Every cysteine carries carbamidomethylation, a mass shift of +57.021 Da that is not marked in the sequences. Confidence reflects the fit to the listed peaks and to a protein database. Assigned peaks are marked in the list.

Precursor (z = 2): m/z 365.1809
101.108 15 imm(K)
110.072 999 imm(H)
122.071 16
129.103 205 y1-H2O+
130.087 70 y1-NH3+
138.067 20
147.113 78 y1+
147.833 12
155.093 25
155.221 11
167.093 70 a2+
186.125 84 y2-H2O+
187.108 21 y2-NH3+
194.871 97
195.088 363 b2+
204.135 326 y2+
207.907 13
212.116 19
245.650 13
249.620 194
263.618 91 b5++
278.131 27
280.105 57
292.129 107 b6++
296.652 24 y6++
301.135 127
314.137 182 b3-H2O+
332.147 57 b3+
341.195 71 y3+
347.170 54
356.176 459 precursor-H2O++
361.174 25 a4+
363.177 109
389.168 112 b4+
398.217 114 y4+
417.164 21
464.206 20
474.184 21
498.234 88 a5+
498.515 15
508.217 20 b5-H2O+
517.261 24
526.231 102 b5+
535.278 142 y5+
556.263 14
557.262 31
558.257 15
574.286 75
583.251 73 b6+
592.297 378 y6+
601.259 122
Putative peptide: HGHGHGK
Certainty: almost certain, 99%
Share of listed intensity explained: 79%
Bond coverage: 6 of 6
Protein match: Kininogen-1 (KNG1, P01042)
Position in protein: 499-505
Organism: Homo sapiens
Observed mass: 728.347 Da
Stretches of unproven order: none

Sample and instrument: The sample originates from Homo sapiens. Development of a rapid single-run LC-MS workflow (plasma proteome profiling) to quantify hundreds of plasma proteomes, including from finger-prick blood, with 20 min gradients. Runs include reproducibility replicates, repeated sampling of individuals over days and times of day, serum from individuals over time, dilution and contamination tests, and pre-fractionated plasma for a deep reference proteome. The proteins underwent trypsin digestion. Fragmentation: HCD.